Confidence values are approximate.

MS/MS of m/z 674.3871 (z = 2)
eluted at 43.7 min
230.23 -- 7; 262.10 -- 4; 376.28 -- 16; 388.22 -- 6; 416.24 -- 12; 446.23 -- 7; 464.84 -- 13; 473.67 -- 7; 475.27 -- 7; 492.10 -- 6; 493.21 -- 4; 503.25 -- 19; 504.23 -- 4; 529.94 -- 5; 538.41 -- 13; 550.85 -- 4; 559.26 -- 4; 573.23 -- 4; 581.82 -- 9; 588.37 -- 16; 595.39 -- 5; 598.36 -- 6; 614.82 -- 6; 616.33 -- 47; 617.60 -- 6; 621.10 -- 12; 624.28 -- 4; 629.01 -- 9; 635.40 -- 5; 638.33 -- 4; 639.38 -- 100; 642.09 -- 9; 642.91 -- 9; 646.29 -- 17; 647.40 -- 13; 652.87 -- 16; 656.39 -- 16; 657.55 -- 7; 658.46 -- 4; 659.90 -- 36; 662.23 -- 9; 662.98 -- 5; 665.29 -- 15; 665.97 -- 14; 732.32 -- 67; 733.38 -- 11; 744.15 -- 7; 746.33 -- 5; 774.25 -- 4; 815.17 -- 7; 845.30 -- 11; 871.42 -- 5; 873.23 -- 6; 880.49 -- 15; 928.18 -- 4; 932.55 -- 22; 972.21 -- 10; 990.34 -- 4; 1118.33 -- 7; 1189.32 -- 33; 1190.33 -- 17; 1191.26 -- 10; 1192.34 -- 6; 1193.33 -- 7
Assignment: (+229.16)-GESLPC(+57.02)VK(+229.16), firm, 99%
PTMs: a TMT 6/10/11-plex tag on the N-terminus, carbamidomethylation on C6 and a TMT 6/10/11-plex tag on K8; Molecular formula: C53[13C]8H104N12[15N]2O17S; Calculated monoisotopic mass: 1346.7634 Da; Mass error: -2.8 ppm; Matched intensity: 31%; Backbone bonds with an ion: 5 of 7; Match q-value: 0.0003; Protein: Integrin alpha-1 (ITGA1, P56199); Residues: 87-94; Protein's organism: Homo sapiens; Observed mass: 1346.760 Da; Residues whose order the peaks leave open: G1-E2, C6-V7
Peak labels:
376.28: y1
388.22: a2
416.24: b2
503.25: b3
504.23: b3 13C
588.37: a4
598.36: b4-H2O
616.33: b4
635.40: y3
665.29: p-H2O 2+
732.32: y4
733.38: y4 13C
932.55: y6

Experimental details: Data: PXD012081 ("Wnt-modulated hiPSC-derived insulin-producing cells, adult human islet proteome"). This one is from Homo sapiens. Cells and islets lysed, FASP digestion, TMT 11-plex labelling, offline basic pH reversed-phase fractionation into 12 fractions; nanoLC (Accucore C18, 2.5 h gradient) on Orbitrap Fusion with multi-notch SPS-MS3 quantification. The sample: run type: fraction series; material: hiPSC-derived pancreatic endocrine cells and adult pancreatic islets (mixed in TMT pool); extract: basic pH reversed-phase peptide fraction. Protease for the digest: trypsin. Spectra from Orbitrap Fusion, fragmentation method CID. Fragment masses are of low resolution, good to about 0.5 m/z.